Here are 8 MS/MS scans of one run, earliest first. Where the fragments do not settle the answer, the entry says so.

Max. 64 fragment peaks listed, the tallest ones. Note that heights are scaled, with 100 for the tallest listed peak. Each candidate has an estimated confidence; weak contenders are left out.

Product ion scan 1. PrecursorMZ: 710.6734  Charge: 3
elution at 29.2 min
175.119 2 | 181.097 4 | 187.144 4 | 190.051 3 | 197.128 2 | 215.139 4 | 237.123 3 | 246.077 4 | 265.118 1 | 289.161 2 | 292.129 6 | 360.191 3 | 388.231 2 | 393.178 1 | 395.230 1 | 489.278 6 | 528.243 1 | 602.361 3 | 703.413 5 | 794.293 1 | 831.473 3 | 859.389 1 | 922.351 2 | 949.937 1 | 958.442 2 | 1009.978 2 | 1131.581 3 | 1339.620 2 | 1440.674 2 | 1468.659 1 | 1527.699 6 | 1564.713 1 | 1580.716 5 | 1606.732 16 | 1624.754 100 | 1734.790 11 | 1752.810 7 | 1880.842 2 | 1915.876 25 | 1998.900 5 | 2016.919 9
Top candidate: ITYQPSTGEGNEQTITVGGR with a sodium ion in place of a proton (+21.982 Da); the site is not settled
Assignment confidence: strong, 90%
From protein: Collagen alpha-1(XII) chain (Col12a1, Q60847)
Protein positions: 1787-1806
Protein's organism: Mus musculus
Observed mass: 2128.998 Da
Peak assignments: 175.12 = y1 | 187.14 = a2 | 197.13 = b2-H2O | 215.14 = b2 | 237.12 = int(TY-CO) | 265.12 = int(TY) | 289.16 = y3 | 292.13 = int(YQ) | 360.19 = b3-H2O | 388.23 = y4 | 393.18 = int(TYQ) | 489.28 = y5 | 602.36 = y6 | 703.41 = y7 | 831.47 = y8 | 958.44 = y18++ | 1131.58 = y11 | 1339.62 = y13 | 1440.67 = y14 | 1527.70 = y15 | 1606.73 = y16-H2O | 1624.75 = y16 | 1734.79 = y17-H2O | 1752.81 = y17 | 1915.88 = y18 | 1998.90 = y19-H2O | 2016.92 = y19

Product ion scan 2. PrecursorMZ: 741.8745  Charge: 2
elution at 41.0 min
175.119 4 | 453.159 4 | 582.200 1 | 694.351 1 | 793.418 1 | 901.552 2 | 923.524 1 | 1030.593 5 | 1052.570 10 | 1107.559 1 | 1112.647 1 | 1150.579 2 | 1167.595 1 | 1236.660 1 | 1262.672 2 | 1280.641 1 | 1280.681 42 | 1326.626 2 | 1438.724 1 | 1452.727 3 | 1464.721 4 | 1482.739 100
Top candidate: SDIDEIVLVGGSTR, carrying a sodium ion in place of a proton (+21.982 Da) at an undetermined site
Assignment confidence: weak, 40%
Observed mass: 1481.734 Da
Peak assignments: 175.12 = y1 | 453.16 = b4 | 582.20 = b5 | 901.55 = y9 | 1030.59 = y10 | 1150.58 = y11-NH3 | 1167.60 = y11 | 1262.67 = y12-H2O | 1280.68 = y12 | 1482.74 = prec

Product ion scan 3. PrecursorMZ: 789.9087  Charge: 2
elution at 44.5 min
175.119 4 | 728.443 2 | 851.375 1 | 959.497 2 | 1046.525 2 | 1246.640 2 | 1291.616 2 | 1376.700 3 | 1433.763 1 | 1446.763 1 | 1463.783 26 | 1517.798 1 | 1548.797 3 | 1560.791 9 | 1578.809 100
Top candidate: DSISLSPEQLAQLR and a sodium ion in place of a proton (+21.982 Da), position not fixed by the fragments
Assignment confidence: weak, 40%
Observed mass: 1577.803 Da
Peak assignments: 175.12 = y1 | 728.44 = y6 | 851.38 = b8 | 959.50 = y8-NH3 | 1046.53 = y9-NH3 | 1246.64 = y11-NH3 | 1291.62 = b12 | 1446.76 = y13-NH3 | 1463.78 = y13 | 1578.81 = prec

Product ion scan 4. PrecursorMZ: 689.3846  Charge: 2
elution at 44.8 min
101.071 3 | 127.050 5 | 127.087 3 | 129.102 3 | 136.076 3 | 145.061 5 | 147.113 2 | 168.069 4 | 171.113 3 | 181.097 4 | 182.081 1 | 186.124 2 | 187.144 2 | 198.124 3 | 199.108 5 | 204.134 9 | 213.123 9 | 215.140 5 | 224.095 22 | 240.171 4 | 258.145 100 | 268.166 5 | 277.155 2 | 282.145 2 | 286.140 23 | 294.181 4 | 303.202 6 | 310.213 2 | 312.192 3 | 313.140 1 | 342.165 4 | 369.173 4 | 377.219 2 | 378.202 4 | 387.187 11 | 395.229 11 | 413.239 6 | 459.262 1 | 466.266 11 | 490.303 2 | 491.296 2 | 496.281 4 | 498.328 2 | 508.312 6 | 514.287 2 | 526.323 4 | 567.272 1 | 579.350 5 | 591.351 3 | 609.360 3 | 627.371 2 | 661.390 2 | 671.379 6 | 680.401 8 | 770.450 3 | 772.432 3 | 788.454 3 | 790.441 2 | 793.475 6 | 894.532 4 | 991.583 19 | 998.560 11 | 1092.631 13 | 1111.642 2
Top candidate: [+57.0215]-DITPTLTLYVGK
Assignment confidence: moderate, 70%
Observed mass: 1376.755 Da
Peak assignments: 129.10 = y1-H2O | 136.08 = immonium Y | 145.06 = a1 | 147.11 = y1 | 171.11 = int(TP-CO) | 181.10 = int(TP-H2O) | 186.12 = y2-H2O | 187.14 = int(IT-CO) | 199.11 = int(TP) | 204.13 = y2 | 215.14 = int(IT) | 258.15 = a2 | 277.16 = int(LY) | 286.14 = b2 | 294.18 = int(ITP-H2O) | 303.20 = y3 | 312.19 = int(ITP) | 369.17 = b3-H2O | 378.20 = int(TLY) | 387.19 = b3 | 413.24 = int(ITPT) | 466.27 = y4 | 526.32 = int(PTLTL) | 567.27 = b5-H2O | 579.35 = y5 | 680.40 = y6 | 793.48 = y7 | 894.53 = y8 | 991.58 = y9 | 1092.63 = y10

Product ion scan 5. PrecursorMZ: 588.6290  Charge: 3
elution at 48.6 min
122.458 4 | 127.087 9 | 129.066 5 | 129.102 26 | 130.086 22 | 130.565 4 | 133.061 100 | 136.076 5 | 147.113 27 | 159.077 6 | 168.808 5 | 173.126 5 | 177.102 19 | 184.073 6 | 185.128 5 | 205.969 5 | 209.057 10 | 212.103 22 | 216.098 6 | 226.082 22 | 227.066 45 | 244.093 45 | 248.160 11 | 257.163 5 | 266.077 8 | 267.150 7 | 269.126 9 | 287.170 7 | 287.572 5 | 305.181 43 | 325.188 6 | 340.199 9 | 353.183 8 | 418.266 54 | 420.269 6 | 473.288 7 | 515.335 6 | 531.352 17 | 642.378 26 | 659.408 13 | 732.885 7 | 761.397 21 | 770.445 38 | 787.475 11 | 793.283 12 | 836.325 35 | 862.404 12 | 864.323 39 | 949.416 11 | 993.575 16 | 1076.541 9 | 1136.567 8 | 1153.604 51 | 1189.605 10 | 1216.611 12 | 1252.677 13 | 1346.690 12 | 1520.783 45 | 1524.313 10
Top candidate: none found
Observed mass: 1762.865 Da

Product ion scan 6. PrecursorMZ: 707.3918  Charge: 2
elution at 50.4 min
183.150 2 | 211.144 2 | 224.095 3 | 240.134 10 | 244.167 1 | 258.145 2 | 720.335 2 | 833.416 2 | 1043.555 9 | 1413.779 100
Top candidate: [+43.0058]-TIIPLISQC[+57.0215]TPK
Assignment confidence: weak, 40%
Observed mass: 1412.769 Da
Peak assignments: 240.13 = b2-H2O | 244.17 = y2 | 258.15 = b2 | 720.34 = y6 | 833.42 = y7 | 1043.56 = y9 | 1413.78 = prec

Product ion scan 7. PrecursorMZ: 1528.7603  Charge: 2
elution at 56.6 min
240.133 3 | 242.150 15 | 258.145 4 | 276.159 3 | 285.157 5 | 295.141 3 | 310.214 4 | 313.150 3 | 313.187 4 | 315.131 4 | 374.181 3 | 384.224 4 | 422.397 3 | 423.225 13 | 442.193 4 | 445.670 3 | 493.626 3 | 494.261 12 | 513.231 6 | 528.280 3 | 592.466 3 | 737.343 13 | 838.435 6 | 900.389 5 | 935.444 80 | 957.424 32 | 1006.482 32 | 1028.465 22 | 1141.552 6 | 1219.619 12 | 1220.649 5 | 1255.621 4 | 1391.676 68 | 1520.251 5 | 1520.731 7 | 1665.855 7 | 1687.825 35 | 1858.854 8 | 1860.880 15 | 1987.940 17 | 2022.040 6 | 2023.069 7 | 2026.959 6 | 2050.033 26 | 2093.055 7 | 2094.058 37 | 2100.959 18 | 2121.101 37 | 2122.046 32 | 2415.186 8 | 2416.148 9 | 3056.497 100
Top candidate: AAVAASGLNTVLEGDGQFTLLAPTNEAFEK + a sodium ion in place of a proton (+21.982 Da) (site open)
Assignment confidence: weak, 40%
Observed mass: 3055.506 Da
Peak assignments: 242.15 = b3 | 258.15 = y2-H2O | 276.16 = y2 | 285.16 = int(GLN) | 295.14 = int(PTN-H2O) | 313.15 = int(PTN) | 313.19 = b4 | 315.13 = int(NEA) | 384.22 = b5 | 423.23 = y3 | 442.19 = int(PTNE) | 494.26 = y4 | 513.23 = int(PTNEA) | 528.28 = b7 | 737.34 = y6 | 838.44 = b10-H2O | 935.44 = y8 | 1006.48 = y9 | 1219.62 = b13 | 1391.68 = b15 | 1520.25 = prec-NH3++ | 1665.86 = y15 | 2122.05 = b22 | 2416.15 = y22 | 3056.50 = prec

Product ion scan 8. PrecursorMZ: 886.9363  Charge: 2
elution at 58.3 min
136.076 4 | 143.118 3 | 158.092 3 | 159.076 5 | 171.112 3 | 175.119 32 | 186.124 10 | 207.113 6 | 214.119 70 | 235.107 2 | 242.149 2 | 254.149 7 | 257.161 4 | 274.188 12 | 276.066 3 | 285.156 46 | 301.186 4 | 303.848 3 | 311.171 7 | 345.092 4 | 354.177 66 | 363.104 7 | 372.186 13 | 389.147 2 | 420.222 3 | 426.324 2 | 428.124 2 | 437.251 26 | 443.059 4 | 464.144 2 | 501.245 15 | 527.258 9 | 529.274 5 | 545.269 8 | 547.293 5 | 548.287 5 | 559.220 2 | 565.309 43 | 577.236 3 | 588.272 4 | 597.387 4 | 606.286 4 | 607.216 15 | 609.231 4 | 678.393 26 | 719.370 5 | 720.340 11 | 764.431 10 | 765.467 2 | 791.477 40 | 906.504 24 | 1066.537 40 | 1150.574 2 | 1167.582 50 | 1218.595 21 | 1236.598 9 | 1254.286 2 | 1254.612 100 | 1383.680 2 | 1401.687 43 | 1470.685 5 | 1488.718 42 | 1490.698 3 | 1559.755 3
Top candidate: [+43.0058]-GLASFSTC[+57.0215]DLIQYVR
Assignment confidence: strong, 90%
Error: +1.0 ppm
Matched intensity: 83%
From protein: Collagen alpha-6(VI) chain (Col6a6, Q8C6K9)
Protein positions: 1724-1738
Protein's organism: Mus musculus
Observed mass: 1771.858 Da
Order not fixed by the main ion series: G1-L2
Peak assignments: 136.08 = immonium Y | 158.09 = y1-NH3 | 159.08 = int(AS) | 175.12 = y1 | 186.12 = a2 | 207.11 = int(SF-CO) | 214.12 = b2 | 235.11 = int(SF) | 242.15 = int(IQ) | 257.16 = a3 | 274.19 = y2 | 276.07 = int(C[+57.0215]D) | 285.16 = b3 | 354.18 = b4-H2O | 372.19 = b4 | 389.15 = int(C[+57.0215]DL) | 420.22 = y3-NH3 | 437.25 = y3 | 464.14 = int(STC[+57.0215]D) | 501.25 = b5-H2O | 548.29 = y4-NH3 | 565.31 = y4 | 588.27 = b6-H2O | 606.29 = b6 | 678.39 = y5 | 791.48 = y6 | 906.50 = y7 | 1066.54 = y8 | 1167.58 = y9 | 1236.60 = y10-H2O | 1254.61 = y10 | 1383.68 = y11-H2O | 1401.69 = y11 | 1488.72 = y12 | 1559.76 = y13

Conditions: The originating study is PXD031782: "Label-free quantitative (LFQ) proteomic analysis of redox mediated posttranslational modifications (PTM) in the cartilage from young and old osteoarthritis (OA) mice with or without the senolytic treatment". Sample source (organism): Mus musculus. The study asks whether intra-articular senolytic treatment (UBX0101, a p53/MDM2 interaction inhibitor) changes oxidative post-translational modifications (advanced glycation and lipoxidation end products) and protein abundance in knee joint cartilage of young and aged mice with surgically induced osteoarthritis. Young (10 week) and aged (19 month) male mice received anterior cruciate ligament transection and then vehicle or UBX0101 injections, and cartilage proteins were analysed by label-free proteomics. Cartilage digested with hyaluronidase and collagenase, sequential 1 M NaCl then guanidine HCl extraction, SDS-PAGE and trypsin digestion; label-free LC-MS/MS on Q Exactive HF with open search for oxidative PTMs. Experimental condition: strain: C57BL/6; material: knee joint cartilage; health: osteoarthritis (anterior cruciate ligament transection). The digesting enzyme was trypsin. Spectra were acquired on Q Exactive HF.